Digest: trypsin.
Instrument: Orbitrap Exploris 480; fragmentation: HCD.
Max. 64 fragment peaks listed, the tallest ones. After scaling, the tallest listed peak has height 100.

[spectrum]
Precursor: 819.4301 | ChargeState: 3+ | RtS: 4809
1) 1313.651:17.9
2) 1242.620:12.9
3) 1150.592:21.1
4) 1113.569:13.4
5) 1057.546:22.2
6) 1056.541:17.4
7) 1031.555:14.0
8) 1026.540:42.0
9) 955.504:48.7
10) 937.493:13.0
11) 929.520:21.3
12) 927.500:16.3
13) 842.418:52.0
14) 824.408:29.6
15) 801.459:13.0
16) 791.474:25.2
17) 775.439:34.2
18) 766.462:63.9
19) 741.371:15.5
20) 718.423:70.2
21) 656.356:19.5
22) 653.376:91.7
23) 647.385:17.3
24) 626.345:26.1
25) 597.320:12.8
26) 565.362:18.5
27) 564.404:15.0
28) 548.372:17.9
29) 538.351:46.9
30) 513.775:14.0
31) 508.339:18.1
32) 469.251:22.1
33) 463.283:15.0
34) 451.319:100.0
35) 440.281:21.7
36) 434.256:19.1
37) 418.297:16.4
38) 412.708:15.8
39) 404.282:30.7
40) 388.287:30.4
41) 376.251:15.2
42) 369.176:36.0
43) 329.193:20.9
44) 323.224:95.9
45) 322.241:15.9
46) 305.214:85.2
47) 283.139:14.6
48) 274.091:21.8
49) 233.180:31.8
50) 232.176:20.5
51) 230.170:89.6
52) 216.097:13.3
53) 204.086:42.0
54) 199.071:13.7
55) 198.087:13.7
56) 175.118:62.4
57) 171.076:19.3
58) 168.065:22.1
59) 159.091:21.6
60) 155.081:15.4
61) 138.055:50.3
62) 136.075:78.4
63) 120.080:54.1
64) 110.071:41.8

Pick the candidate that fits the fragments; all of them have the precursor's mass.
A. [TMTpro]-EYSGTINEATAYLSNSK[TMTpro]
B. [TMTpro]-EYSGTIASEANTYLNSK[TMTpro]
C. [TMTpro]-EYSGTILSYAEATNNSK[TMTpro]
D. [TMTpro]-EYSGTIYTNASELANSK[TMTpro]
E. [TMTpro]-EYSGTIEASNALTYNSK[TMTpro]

Select B ([TMTpro]-EYSGTIASEANTYLNSK[TMTpro]). Matched b and y fragment ions: 7 for A, 11 for B, 7 for C, 7 for D and 8 for E.

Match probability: 99%
Ion assignments: 451.319 -> y1 | 305.214 -> cleaved tag | 136.075 -> Imm-Y | 842.418 -> b5 | 955.504 -> b6 | 538.351 -> y2 | 1026.540 -> b7 | 824.408 -> b5-H2O | 656.356 -> a3 | 434.256 -> b1 | 1313.651 -> b10 | 741.371 -> b4 | 1113.569 -> b8 | 937.493 -> b6-H2O | 1242.620 -> b9 | 597.320 -> b2